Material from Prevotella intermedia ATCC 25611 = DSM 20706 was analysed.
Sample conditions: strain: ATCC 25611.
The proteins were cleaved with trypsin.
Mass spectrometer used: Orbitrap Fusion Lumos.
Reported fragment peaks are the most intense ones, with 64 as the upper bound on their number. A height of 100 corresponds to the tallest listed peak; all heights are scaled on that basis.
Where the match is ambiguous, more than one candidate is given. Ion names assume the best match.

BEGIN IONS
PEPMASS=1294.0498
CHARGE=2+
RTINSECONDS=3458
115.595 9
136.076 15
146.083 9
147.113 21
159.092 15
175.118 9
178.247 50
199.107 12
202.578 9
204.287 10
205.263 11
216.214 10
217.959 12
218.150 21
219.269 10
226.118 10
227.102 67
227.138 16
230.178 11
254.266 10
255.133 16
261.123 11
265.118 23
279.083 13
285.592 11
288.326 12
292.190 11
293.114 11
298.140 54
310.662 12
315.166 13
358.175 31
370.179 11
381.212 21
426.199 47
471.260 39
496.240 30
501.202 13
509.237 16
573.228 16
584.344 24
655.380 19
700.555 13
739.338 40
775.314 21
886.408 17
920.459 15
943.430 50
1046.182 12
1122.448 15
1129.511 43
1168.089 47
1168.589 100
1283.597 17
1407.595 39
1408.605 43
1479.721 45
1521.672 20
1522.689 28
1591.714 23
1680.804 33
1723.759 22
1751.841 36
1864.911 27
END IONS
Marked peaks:
y1+: 147.113
y2+: 218.150
y3+: 381.212
y4+: 496.240
y6+: 739.338
y7+: 886.408
y8+: 943.430
y9+: 1129.511
y11+: 1407.595
y13+: 1591.714
b2+: 293.114
b4-H2O+: 501.202
a2+: 265.118
int(PEA): 298.140
int(PEAQ): 426.199
imm Y: 136.076
imm W: 159.092
y11+ M+1: 1408.605
Best hit: EYPEAQMM[+15.9949]AIDYWGFGWDYAK
Chance of being right: 55%
Alternative assignments: EYPEAQM[+15.9949]MAIDYWGFGWDYAK (40%)
The peaks do not settle the modification site.
Neutral mass: 2586.085 Da